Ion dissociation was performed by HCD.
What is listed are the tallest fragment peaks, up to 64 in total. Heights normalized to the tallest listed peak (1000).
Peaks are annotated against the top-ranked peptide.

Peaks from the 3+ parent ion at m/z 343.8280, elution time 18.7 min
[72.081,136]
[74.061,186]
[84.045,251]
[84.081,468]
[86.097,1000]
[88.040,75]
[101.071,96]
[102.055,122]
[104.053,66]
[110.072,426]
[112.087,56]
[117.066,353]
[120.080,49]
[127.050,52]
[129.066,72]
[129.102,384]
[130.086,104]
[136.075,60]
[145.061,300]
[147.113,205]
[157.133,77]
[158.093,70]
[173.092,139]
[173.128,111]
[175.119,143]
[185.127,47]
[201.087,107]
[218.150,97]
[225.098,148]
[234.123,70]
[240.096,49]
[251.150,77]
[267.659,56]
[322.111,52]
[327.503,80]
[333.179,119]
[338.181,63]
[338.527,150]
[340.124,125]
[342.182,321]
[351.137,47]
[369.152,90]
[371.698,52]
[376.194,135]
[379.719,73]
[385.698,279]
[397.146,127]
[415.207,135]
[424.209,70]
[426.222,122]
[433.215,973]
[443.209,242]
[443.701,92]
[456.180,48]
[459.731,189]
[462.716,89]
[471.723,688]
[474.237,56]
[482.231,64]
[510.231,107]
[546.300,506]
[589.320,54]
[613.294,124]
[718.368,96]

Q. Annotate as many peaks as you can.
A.
- y1 +R, 175.119
- y4 +GGS, 376.194
- y5 +G, 433.215
- y6 +L, 546.300
- y7^2 +H, 342.182
- y8^2 +S, 385.698
- y9^2 +D, 443.209
- y10^2 +G, 471.723
- b2 +SG, 145.061
- y1-NH3, 158.093
- y5-H2O, 415.207
- y7-H2O^2, 333.179
- y10-H2O^2, 462.716
- b2-H2O, 127.050
- a2, 117.066
- int. SH, 225.098
- int. HL, 251.150
- int. SHL, 338.181
- int. DSH, 340.124
- int. GDSH, 397.146
- imm L/I, 86.097
- imm D, 88.040
- imm H, 110.072
- imm R-NH3, 112.087

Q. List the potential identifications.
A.
  SGDSHLGGGSR: 0.99

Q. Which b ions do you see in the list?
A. b2.